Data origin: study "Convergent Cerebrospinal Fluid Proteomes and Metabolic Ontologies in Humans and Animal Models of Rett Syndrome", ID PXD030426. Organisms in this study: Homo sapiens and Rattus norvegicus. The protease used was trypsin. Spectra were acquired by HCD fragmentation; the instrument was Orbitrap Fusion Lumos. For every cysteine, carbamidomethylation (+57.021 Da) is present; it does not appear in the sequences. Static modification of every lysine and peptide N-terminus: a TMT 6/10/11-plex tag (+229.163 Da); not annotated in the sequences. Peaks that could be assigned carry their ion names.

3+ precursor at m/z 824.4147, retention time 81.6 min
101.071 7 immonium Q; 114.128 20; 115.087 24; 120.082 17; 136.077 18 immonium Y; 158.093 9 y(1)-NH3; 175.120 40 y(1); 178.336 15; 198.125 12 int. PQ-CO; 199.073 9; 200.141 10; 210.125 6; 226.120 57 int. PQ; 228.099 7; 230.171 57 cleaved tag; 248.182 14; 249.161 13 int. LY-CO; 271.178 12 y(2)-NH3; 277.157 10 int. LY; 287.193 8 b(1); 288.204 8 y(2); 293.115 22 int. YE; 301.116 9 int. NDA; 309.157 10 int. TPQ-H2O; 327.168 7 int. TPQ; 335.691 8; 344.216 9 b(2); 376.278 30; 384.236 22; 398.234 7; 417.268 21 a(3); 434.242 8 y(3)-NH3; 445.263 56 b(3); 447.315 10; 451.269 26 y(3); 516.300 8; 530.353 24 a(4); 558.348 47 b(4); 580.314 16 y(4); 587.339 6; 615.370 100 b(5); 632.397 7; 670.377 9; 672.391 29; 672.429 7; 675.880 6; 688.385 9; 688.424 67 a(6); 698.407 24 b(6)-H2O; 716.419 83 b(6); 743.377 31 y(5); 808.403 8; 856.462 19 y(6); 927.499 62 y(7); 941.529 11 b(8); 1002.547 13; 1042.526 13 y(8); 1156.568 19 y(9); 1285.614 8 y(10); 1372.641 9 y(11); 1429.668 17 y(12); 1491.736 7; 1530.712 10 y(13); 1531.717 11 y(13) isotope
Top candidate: GGTLGTPQTGSENDALYEYLR
Confidence: 99%
Other candidates: none found
Modified residues: only the fixed ones
Chemical formula: C104[13C]4H168N27[15N]O38
Intensity explained: 76%
Bonds covered: 19 of 20
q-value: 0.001
Species: Homo sapiens
Observed mass: 2470.222 Da